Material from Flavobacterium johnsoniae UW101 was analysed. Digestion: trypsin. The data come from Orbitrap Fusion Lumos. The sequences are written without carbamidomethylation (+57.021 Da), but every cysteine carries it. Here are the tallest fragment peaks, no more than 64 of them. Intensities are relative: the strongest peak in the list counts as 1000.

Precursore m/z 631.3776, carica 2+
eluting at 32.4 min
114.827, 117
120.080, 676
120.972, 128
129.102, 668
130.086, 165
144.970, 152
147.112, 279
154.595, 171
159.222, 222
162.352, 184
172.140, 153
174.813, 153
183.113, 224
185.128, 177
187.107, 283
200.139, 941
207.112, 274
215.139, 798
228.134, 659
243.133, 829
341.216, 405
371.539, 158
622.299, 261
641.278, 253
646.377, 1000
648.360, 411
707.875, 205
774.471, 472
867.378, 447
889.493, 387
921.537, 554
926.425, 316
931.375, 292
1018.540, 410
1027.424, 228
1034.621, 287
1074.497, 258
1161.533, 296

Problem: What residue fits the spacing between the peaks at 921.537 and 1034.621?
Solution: The gap amounts to 113.084; the matching residue is leucine or isoleucine (L/I) at residue mass 113.084.

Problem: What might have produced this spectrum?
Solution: NLLFKPSTLTK
Match confidence: very strong, 99%

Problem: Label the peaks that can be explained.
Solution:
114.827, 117 n/a
120.080, 676 imm F
120.972, 128 n/a
129.102, 668 y1-H2O
130.086, 165 y1-NH3
144.970, 152 n/a
147.112, 279 y1
154.595, 171 n/a
159.222, 222 n/a
162.352, 184 n/a
172.140, 153 n/a
174.813, 153 n/a
183.113, 224 n/a
185.128, 177 n/a
187.107, 283 n/a
200.139, 941 a2
207.112, 274 n/a
215.139, 798 n/a
228.134, 659 b2
243.133, 829 n/a
341.216, 405 b3
371.539, 158 n/a
622.299, 261 n/a
641.278, 253 n/a
646.377, 1000 y6
648.360, 411 n/a
707.875, 205 n/a
774.471, 472 y7
867.378, 447 n/a
889.493, 387 n/a
921.537, 554 y8
926.425, 316 n/a
931.375, 292 n/a
1018.540, 410 n/a
1027.424, 228 n/a
1034.621, 287 y9
1074.497, 258 n/a
1161.533, 296 n/a

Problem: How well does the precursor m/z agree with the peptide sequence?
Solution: The m/z calculates to 631.3794, so the error is -2.8 ppm.

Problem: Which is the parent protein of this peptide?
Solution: DUF3667 domain-containing protein (Fjoh_4660, A5FAV8), residues 62 to 72.

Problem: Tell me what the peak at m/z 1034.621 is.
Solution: The peak at m/z 1034.621 belongs to y9, i.e. the last 9 residues (LFKPSTLTK), charge 1+.

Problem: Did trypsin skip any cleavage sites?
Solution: Missed sites: 0.